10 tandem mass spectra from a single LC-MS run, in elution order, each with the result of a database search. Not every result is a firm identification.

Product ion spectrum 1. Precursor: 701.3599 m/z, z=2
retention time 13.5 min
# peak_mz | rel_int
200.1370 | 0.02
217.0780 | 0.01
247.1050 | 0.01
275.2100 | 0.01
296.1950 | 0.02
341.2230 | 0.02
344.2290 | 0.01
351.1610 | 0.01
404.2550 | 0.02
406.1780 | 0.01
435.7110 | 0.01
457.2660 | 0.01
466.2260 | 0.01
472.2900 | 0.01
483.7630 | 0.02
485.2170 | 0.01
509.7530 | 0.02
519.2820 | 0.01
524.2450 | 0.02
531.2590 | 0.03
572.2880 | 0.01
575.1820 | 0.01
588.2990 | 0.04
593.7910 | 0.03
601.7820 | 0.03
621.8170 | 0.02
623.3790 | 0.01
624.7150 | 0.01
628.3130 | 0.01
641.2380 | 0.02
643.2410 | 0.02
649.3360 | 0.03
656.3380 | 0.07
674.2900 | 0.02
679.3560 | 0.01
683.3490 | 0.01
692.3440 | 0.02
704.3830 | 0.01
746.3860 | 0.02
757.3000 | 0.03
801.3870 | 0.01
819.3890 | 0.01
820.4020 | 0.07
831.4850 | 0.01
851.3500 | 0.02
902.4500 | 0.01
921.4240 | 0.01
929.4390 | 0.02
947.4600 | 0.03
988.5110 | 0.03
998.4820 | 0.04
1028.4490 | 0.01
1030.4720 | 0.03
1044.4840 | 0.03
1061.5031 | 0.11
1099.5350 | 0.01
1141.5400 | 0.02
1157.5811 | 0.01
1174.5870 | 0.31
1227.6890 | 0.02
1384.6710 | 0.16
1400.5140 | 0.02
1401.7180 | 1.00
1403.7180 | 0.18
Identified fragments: {"y2": 275.2100, "y3": 404.2550, "y4": 519.2820, "y5": 656.3380, "y6": 819.3890, "y7": 947.4600, "y8": 1061.5031, "y8^2": 531.2590, "y9": 1174.5870, "b3": 341.2230, "b6": 746.3860, "b8": 998.4820, "b10^2": 628.3130, "y6-18": 801.3870, "y7-18": 929.4390, "y8-17": 1044.4840, "y9-17": 1157.5811, "a2": 200.1370, "p-18^2": 692.3440, "p": 1401.7180, "NQY internal": 406.1780}
Candidate peptides:
- NIINQYHDEKK (confidence 99%)
Modified residues: none
Mass error: +0.3 ppm
From protein: Tyrosine--tRNA ligase (Fjoh_3386, A5FEG7)
Order taken from the database: N1-I2

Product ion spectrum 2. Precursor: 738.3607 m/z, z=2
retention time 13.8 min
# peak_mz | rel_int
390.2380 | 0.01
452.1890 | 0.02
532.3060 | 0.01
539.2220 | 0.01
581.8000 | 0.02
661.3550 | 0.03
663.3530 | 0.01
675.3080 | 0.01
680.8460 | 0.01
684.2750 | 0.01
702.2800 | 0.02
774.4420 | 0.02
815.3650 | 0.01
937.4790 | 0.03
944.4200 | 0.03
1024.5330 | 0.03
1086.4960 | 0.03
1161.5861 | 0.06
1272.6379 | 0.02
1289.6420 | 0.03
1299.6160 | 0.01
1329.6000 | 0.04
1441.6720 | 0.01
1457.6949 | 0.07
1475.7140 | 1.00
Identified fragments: {"y3": 390.2380, "y5": 532.3060, "y6": 661.3550, "y7": 774.4420, "y9": 1024.5330, "y10": 1161.5861, "y11": 1289.6420, "y12^2": 680.8460, "b4": 452.1890, "b5": 539.2220, "b6": 702.2800, "b7": 815.3650, "b8": 944.4200, "b10": 1086.4960, "b12": 1329.6000, "y11-17": 1272.6379, "b6-18": 684.2750, "p": 1475.7140}
Candidate peptides:
- DAQHSYIEAAKDK (confidence 99%)
Modified residues: none
Mass error: +1.1 ppm
From protein: Molecular chaperone HtpG (SAMN05444388_103243, A0A1M5KWR6)
Order taken from the database: K11-D12

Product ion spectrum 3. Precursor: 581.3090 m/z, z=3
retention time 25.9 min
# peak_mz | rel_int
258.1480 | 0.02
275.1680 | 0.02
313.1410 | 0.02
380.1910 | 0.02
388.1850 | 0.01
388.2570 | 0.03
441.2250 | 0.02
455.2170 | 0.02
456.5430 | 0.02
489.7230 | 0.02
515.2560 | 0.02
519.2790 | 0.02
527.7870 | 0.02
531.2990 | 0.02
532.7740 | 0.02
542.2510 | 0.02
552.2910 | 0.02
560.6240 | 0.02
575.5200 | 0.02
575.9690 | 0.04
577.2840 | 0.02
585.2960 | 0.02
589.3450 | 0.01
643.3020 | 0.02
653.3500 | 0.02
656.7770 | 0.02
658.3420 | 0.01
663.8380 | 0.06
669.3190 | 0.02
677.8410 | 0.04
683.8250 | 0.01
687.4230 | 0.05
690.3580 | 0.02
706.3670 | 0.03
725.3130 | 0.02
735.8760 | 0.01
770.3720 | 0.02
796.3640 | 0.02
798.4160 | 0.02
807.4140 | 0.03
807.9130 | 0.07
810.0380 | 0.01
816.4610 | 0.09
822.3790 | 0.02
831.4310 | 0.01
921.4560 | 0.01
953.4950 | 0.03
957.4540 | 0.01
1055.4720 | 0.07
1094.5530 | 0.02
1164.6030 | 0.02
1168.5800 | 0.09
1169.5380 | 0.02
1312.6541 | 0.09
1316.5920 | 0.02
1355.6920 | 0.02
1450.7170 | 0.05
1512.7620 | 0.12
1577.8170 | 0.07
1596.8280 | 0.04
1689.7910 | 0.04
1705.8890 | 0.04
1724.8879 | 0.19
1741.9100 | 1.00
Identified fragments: {"y2": 275.1680, "y3": 388.2570, "y5": 687.4230, "y6": 816.4610, "y8^2": 527.7870, "y10": 1312.6541, "y11^2": 706.3670, "y12": 1512.7620, "y13^2": 807.4140, "b10": 1168.5800, "b11^2": 677.8410, "b13^2": 798.4160, "y2-17": 258.1480, "y8-17^2": 519.2790, "b8-17^2": 455.2170, "b11-17^2": 669.3190, "b12-17": 1450.7170, "b13-18": 1577.8170, "p": 1741.9100, "HEL internal": 380.1910}
Candidate peptides:
- KTTVEETHELWLQK (confidence 99%)
Modified residues: none
Mass error: +0.3 ppm
From protein: Helix-turn-helix domain-containing protein (SAMN05444388_108178, A0A1M5RKF6)
Order taken from the database: T7-H8

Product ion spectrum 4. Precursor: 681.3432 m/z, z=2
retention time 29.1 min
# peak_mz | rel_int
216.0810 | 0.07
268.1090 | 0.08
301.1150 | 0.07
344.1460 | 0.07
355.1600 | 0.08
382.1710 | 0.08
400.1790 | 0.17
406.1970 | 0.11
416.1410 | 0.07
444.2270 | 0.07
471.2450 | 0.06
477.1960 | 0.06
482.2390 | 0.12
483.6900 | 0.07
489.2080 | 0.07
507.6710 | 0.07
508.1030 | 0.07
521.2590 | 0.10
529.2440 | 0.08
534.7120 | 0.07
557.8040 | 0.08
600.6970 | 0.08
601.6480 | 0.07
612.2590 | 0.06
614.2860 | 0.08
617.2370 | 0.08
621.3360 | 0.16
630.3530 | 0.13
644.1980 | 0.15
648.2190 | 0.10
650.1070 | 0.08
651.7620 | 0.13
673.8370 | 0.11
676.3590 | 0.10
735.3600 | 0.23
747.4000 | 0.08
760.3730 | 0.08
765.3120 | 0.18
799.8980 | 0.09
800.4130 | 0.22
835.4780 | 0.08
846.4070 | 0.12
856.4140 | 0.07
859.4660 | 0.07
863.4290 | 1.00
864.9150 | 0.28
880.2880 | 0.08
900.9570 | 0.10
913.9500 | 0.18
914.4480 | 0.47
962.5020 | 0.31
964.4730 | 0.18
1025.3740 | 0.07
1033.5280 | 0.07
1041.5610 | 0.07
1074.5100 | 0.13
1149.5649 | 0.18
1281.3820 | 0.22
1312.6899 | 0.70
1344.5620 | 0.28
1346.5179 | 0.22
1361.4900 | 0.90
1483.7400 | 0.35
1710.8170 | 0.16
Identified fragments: {"y7": 735.3600, "y8": 863.4290, "y9": 962.5020, "b4": 400.1790, "y8-17": 846.4070, "y10-17": 1074.5100, "b4-18": 382.1710}
Candidate peptides:
- VNGEVQDLTAGMK (confidence 90%)
Modified residues: none
Mass error: +4.5 ppm
From protein: UvrABC system protein A (SAMN05444388_11426, A0A1M5UK94)
Order taken from the database: V1-E4, D7-K13

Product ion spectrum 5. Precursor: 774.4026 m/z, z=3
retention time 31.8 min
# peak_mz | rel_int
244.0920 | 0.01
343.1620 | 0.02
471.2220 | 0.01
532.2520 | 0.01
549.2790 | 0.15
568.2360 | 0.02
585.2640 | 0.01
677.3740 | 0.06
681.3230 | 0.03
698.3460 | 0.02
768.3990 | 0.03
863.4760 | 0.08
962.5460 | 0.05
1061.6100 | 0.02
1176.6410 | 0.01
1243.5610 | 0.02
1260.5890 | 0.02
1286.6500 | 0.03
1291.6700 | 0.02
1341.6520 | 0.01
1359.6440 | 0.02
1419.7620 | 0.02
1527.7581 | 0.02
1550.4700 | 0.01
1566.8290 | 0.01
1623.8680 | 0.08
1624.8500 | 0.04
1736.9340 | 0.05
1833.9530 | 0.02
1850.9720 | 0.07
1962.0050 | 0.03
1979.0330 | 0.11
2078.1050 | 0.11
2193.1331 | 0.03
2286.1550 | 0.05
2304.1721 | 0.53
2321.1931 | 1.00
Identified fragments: {"y5": 549.2790, "y6": 677.3740, "y8": 863.4760, "y9": 962.5460, "y10": 1061.6100, "y11": 1176.6410, "y12": 1291.6700, "y13": 1419.7620, "y14": 1566.8290, "y16": 1736.9340, "y17": 1850.9720, "y18": 1979.0330, "y19": 2078.1050, "y20": 2193.1331, "b2": 244.0920, "b3": 343.1620, "b4": 471.2220, "b5": 585.2640, "b6": 698.3460, "b11": 1260.5890, "b12": 1359.6440, "y5-17": 532.2520, "y17-17": 1833.9530, "y18-17": 1962.0050, "b5-17": 568.2360, "b6-17": 681.3230, "b11-17": 1243.5610, "b12-18": 1341.6520, "b14-18": 1527.7581, "p-18^3": 768.3990, "p": 2321.1931}
Candidate peptides:
- QDVQNLGFKDDVVSVKPGYGR (confidence 99%)
Modified residues: none
Mass error: +2.1 ppm
From protein: Large ribosomal subunit protein bL9 (rplI, A5FE75)
Order taken from the database: S14-V15, P17-R21

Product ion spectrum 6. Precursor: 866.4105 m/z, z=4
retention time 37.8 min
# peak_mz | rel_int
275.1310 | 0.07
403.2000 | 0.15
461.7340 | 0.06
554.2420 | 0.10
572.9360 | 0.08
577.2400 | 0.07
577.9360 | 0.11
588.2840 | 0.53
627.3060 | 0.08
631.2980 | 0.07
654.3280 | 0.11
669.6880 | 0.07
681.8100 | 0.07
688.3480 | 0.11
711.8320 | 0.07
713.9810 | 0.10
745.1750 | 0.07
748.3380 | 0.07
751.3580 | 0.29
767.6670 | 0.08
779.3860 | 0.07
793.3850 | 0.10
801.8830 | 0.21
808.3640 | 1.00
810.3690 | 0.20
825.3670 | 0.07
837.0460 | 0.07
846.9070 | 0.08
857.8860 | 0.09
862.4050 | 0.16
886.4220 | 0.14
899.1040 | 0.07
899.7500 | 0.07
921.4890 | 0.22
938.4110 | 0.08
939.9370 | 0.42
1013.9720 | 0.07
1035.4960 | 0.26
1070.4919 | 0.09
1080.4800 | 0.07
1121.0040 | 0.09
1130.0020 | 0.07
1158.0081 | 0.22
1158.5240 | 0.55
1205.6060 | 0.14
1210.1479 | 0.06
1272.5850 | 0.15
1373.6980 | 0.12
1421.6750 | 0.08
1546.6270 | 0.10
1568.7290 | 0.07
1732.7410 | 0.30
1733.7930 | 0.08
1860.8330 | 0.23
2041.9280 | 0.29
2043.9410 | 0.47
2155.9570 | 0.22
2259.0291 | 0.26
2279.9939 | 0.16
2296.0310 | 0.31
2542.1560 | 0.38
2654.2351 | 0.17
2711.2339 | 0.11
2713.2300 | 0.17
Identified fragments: {"y3": 403.2000, "y5": 588.2840, "y6": 751.3580, "y7": 808.3640, "y9": 1035.4960, "y11": 1205.6060, "y13": 1421.6750, "y16": 1860.8330, "b5": 577.2400, "b13": 1373.6980, "b15^2": 801.8830, "b16^3": 577.9360, "b17^2": 939.9370, "b18": 2041.9280, "b21^2": 1158.0081, "b23": 2542.1560, "b15-17^2": 793.3850, "b16-17^2": 857.8860, "b19-17^2": 1070.4919, "b20-17^2": 1121.0040}
Candidate peptides:
- HHSSQGGIKDVNLNDEFYDTGLNIGYGQNNR (confidence 90%)
Modified residues: none
Mass error: +4.2 ppm
Order taken from the database: H1-Q5, G6-L13, N14-D15, D19-T20, G27-Q28, N29-R31

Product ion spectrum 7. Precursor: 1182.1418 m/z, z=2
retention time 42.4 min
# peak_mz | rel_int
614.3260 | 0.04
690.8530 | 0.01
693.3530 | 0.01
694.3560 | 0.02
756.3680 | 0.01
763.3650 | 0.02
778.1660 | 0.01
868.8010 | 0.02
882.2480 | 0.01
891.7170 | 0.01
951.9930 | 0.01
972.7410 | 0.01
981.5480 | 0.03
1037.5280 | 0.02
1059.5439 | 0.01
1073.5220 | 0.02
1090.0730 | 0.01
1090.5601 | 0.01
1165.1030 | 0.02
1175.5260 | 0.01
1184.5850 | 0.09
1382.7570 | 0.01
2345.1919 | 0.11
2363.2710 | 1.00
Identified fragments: {"y11": 1073.5220, "y14": 1382.7570, "y22^2": 1090.0730, "b10": 981.5480, "b7-17": 693.3530, "p": 2363.2710}
Candidate peptides:
- LASLNNPSIAPIVAGNLGNGQNTK (confidence 60%)

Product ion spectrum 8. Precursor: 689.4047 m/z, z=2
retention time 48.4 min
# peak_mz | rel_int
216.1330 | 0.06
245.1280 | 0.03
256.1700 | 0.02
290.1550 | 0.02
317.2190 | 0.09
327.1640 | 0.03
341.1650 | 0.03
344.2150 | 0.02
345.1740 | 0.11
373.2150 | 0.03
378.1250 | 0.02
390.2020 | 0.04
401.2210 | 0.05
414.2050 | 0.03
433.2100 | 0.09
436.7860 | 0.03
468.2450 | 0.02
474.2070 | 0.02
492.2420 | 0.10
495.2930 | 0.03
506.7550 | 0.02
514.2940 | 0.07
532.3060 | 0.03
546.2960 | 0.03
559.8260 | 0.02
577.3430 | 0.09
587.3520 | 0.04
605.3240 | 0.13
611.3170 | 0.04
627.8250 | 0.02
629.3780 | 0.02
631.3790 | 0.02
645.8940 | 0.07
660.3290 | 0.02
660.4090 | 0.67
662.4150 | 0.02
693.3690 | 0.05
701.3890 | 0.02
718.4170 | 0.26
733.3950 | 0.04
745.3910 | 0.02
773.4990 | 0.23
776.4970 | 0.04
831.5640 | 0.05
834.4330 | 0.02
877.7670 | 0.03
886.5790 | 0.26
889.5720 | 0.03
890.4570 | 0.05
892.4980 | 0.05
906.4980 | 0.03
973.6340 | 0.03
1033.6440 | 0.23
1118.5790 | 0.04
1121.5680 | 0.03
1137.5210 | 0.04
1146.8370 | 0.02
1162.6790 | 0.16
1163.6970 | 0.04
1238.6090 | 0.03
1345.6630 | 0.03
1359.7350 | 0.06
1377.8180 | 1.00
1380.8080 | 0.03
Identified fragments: {"y3": 317.2190, "y6": 660.4090, "y7": 773.4990, "y8": 886.5790, "y9": 1033.6440, "y10": 1162.6790, "y11^2": 645.8940, "b2": 216.1330, "b3": 345.1740, "b4": 492.2420, "b5": 605.3240, "b6": 718.4170, "b10^2": 559.8260, "b3-18": 327.1640, "b6-17": 701.3890, "p": 1377.8180, "PF internal": 245.1280, "EFL internal": 390.2020, "PFVG internal": 401.2210}
Candidate peptides:
- SKEFLIPFVGLK (confidence 90%)
Modified residues: none
Mass error: -8.6 ppm
From protein: Uncharacterized metal-binding protein YceD, DUF177 family (SAMN05444388_111147, A0A1M5TIU1)
Order taken from the database: P7-V9, L11-K12

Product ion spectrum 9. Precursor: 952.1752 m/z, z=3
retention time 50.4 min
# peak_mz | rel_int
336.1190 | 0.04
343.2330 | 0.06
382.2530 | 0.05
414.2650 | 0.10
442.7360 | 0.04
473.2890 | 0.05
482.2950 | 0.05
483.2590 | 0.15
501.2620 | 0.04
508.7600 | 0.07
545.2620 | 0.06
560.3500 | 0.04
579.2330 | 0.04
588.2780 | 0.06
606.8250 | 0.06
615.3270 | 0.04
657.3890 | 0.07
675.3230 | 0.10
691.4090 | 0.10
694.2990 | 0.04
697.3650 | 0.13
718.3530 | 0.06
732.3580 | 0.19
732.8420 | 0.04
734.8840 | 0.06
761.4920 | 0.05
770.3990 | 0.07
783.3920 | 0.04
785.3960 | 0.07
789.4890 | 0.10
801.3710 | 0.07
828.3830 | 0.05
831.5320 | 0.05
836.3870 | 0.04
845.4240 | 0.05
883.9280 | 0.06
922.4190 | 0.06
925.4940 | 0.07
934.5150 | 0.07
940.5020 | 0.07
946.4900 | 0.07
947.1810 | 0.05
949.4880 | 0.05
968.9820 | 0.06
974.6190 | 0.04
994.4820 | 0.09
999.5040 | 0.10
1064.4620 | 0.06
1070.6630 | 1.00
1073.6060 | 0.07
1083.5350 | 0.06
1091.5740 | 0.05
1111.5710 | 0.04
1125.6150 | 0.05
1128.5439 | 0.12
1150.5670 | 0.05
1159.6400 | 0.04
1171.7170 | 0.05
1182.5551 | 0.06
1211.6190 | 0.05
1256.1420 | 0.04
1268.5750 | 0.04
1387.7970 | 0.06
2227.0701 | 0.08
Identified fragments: {"y3": 343.2330, "y4": 414.2650, "y7": 789.4890, "y10": 1070.6630, "y11": 1171.7170, "y13": 1387.7970, "b5": 501.2620, "b7": 675.3230, "b8": 732.3580, "b9": 845.4240, "y22-17^2": 1125.6150, "b5-18": 483.2590, "p-17^3": 946.4900, "YGD internal": 336.1190}
Candidate peptides:
- LANTTSSGISTITYGDTTPALVYIAPVK (confidence 90%)
Modified residues: none
Mass error: +0.9 ppm
From protein: Hypothetical lipoprotein (Fjoh_0405, A5FMX3)
Order taken from the database: L1-T5, S10-G15, D16-T17, P19-L21, V22-I24, P26-K28

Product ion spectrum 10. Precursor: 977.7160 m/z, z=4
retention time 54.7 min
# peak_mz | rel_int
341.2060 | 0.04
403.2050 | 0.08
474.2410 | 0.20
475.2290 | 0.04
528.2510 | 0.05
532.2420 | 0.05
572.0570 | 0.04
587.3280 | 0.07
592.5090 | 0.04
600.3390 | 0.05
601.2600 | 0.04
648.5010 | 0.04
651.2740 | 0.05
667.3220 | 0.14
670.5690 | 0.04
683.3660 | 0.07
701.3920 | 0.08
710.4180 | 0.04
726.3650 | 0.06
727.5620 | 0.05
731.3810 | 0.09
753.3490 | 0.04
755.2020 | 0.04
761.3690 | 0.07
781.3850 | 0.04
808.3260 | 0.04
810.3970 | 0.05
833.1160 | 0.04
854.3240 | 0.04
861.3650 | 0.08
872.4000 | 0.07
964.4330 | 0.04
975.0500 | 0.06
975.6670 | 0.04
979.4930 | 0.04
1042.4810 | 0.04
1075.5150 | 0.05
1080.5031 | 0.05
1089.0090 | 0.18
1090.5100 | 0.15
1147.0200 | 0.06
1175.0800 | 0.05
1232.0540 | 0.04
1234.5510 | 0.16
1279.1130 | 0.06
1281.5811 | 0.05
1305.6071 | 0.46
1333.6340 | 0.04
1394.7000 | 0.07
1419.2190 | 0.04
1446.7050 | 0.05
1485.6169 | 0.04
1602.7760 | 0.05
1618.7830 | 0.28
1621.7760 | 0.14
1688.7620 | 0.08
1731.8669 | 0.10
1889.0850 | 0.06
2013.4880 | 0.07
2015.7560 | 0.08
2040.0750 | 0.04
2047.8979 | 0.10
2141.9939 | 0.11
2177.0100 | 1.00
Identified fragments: {"y4": 403.2050, "y5": 474.2410, "y6": 587.3280, "y8": 731.3810, "y10": 979.4930, "y13": 1305.6071, "y22": 2177.0100, "y22^2": 1089.0090, "b6": 532.2420, "b9": 861.3650, "b12": 1234.5510, "b13": 1333.6340, "b14": 1446.7050, "b16": 1618.7830, "b17": 1731.8669, "y22-17^2": 1080.5031, "y26-18^2": 1279.1130, "PLYVID internal": 701.3920}
Candidate peptides:
- GNSSVSNSQPLYVIDGIPMLNSGSGQPNDTFGSLAGGNR (confidence 90%)
Modified residues: none
Mass error: -2.4 ppm
From protein: TonB-linked outer membrane protein, SusC/RagA family (SAMN05444388_10228, A0A1M5IBV6)
Order taken from the database: G1-S6, N7-Q9, P10-Y12, D15-G16, P18-Q26, P27-D29, T30-F31, G32-S33, G36-R39

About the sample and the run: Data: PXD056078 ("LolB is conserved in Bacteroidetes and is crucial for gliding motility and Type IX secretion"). Taxon: Flavobacterium johnsoniae. The protease used was trypsin. Source instrument: timsTOF Pro.